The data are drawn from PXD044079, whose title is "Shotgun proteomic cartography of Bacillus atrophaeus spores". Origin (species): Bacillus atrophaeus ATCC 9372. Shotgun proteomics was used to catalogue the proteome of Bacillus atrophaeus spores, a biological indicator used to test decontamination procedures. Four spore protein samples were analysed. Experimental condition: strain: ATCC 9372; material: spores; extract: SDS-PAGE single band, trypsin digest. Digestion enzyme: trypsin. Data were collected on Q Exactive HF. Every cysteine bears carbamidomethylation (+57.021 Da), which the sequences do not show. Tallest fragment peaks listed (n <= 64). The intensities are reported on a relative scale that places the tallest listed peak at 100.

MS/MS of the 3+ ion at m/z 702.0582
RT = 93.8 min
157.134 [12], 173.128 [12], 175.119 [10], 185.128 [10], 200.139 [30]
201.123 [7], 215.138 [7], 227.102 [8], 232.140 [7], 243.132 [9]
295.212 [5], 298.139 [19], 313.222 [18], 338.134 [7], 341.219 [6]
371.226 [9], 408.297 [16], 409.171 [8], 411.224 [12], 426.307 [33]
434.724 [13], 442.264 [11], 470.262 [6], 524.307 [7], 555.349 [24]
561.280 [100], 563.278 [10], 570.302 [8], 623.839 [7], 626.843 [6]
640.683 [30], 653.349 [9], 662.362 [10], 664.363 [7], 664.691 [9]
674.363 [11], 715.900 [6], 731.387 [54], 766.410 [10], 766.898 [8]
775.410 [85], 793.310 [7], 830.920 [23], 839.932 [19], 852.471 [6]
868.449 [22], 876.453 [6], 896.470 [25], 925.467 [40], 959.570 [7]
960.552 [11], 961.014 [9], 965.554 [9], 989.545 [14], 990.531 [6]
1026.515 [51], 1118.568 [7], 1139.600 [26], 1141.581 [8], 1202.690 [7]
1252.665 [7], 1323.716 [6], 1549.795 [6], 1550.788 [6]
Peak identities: 175.119: y1 +R | 232.140: y2 +G | 561.280: y5 +PMT | 674.363: y6 +I | 731.387: y7 +G | 868.449: y8 +H | 434.724: y8 2+ | 925.467: y9 +G | 1026.515: y10 +T | 1139.600: y11 +L | 570.302: y11 2+ | 626.843: y12 2+ +L | 1323.716: y13 +A | 662.362: y13 2+ | 1549.795: y15 +PE | 775.410: y15 2+ | 839.932: y16 2+ +E | 896.470: y17 2+ +L | 640.683: y18 3+ +K | 664.363: y19 3+ +A | 185.128: b2 +IA | 313.222: b3 +K | 426.307: b4 +L | 555.349: b5 +E | 852.471: b8 +PEA | 965.554: b9 +L | 715.900: b14 2+ | 653.349: y13-H2O 2+ | 766.410: y15-H2O 2+ | 766.898: y15-NH3 2+ | 830.920: y16-H2O 2+ | 295.212: b3-H2O | 408.297: b4-H2O | 157.134: a2 | 200.139: AK internal | 215.138: LT internal | 227.102: EP internal | 243.132: LE internal | 298.139: PEA internal | 371.226: KLE internal | 411.224: PEAL internal | 442.264: AKLE internal | 524.307: PEALL internal | 1550.788: y15 M+1
ID: IAKLEPEALLTGHGIPMTGR
Confidence in the match: 99%
Mods: none
Elemental formula: C93H158N26O27S
Calculated monoisotopic mass: 2103.1510 Da
Mass error: +0.8 ppm
Share of listed intensity explained: 84%
From protein: Metal-dependent hydrolase (BATR1942_01415, A0ABM5LTS1)
Organism: Bacillus atrophaeus